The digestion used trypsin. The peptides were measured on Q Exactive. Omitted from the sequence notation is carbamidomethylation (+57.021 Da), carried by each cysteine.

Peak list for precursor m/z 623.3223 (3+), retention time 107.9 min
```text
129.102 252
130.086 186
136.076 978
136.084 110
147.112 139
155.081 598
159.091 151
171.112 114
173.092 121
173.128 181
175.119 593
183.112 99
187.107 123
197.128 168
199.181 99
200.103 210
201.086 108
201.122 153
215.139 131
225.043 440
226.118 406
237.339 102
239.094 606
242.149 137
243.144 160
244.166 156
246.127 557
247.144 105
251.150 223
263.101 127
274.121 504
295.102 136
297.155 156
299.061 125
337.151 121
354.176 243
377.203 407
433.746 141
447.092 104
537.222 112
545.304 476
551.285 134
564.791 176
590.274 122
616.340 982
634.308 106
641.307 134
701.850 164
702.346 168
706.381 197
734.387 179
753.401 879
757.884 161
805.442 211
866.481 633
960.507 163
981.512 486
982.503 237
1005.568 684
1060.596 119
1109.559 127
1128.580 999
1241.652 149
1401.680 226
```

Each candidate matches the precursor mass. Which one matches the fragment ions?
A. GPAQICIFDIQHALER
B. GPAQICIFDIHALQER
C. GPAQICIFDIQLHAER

B fits best.

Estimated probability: 0.99
Interpreted peaks: 175.119 y1, 545.304 y4, 616.340 y5, 753.401 y6, 377.203 y6++, 866.481 y7, 433.746 y7++, 981.512 y8, 1128.580 y9, 564.791 y9++, 1241.652 y10, 1401.680 y11, 757.884 y12++, 155.081 b2, 226.118 b3, 354.176 b4, 337.151 b4-NH3, 200.103 internal-AQ, 242.149 internal-QI, 246.127 internal-IC-CO, 251.150 internal-IH, 263.101 internal-FD, 274.121 internal-IC, 297.155 internal-PAQ